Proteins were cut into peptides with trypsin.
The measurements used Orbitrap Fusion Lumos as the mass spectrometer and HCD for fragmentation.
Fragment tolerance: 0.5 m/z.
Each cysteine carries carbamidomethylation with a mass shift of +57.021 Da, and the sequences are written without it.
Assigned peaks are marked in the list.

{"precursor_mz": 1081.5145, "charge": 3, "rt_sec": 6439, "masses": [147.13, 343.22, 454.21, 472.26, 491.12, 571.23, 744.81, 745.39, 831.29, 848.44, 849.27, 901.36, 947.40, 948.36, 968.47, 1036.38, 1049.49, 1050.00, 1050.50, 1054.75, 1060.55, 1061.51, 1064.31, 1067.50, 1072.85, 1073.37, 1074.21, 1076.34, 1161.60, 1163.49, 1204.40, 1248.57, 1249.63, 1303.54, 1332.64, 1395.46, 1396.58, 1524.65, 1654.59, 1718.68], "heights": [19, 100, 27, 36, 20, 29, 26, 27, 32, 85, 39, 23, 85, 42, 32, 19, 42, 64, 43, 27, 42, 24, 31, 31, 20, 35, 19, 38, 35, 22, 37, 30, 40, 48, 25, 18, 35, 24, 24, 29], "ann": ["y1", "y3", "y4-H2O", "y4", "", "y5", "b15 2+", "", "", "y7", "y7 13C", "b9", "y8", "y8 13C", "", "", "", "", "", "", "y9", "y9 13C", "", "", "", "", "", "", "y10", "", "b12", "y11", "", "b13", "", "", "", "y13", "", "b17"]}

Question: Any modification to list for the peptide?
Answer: Yep: oxidation on M19.

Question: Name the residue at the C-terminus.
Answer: K, that is, lysine.

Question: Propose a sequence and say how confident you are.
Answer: KPTTDEGTASSEVNATEEM[+15.9949]STLVNYVEPVK - 0.99

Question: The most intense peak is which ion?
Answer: The m/z 343.22 peak is y3, meaning the last 3 residues (PVK), charge 1+.